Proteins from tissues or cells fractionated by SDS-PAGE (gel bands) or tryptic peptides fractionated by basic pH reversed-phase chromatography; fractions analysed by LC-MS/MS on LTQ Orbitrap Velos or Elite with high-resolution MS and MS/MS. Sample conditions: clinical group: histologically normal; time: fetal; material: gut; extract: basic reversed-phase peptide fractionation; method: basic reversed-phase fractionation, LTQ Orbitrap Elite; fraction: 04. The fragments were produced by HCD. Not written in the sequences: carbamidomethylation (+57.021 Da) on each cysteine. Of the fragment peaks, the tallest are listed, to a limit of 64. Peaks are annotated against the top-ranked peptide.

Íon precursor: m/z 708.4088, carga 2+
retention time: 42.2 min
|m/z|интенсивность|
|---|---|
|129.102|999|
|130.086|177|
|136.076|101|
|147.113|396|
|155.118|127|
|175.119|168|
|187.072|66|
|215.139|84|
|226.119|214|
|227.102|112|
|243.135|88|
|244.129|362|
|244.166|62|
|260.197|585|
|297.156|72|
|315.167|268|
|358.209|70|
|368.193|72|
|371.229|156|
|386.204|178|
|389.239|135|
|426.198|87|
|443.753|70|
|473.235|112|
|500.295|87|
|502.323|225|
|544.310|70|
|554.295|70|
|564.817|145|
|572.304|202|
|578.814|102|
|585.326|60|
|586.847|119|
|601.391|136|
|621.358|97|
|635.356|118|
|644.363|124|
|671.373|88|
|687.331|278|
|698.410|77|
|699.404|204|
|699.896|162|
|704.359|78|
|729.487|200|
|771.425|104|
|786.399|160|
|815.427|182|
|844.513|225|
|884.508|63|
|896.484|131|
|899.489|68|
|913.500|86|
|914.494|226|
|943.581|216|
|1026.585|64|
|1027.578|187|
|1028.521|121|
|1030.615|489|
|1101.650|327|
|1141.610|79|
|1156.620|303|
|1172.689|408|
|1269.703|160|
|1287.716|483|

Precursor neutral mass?
Result 1414.803 Da; calc: (m/z − 1.00728) × 2.

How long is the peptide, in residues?
Length: 13 residues.

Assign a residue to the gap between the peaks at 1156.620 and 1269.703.
The separation is 113.083, consistent with leucine or isoleucine (L/I) at residue mass 113.084.

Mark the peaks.
147.11 y1 +K, 260.20 y2 +L, 389.24 y3 +E, 502.32 y4 +L, 601.39 y5 +V, 729.49 y6 +K, 844.51 y7 +D, 943.58 y8 +V, 1030.62 y9 +S, 1101.65 y10 +A, 1172.69 y11 +A, 586.85 y11 2+, 1287.72 y12 +D, 644.36 y12 2+, 244.13 b2 +KD, 315.17 b3 +A, 386.20 b4 +A, 473.24 b5 +S, 572.30 b6 +V, 687.33 b7 +D, 815.43 b8 +K, 914.49 b9 +V, 1027.58 b10 +L, 1156.62 b11 +E, 578.81 b11 2+, 1269.70 b12 +L, 635.36 b12 2+, 129.10 y1-H2O, 130.09 y1-NH3, 371.23 y3-H2O, 226.12 b2-H2O, 227.10 b2-NH3, 297.16 b3-H2O, 368.19 b4-H2O, 554.30 b6-H2O, 896.48 b9-H2O, 358.21 a4, 544.31 a6, 699.40 precursor-H2O 2+, 699.90 precursor-NH3 2+, 187.07 int DA, 215.14 int LE-CO, 243.14 int LE

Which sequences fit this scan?
KDAASVDKVLELK (very high, 99%)

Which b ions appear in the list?
b2, b3, b4, b5, b6, b7, b8, b9, b10, b11 and b12.

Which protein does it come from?
Heterogeneous nuclear ribonucleoprotein D-like (HNRNPDL, O14979), residues 197 to 209.

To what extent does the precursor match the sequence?
The deviation from the calculated m/z of 708.4088 is -0.1 ppm.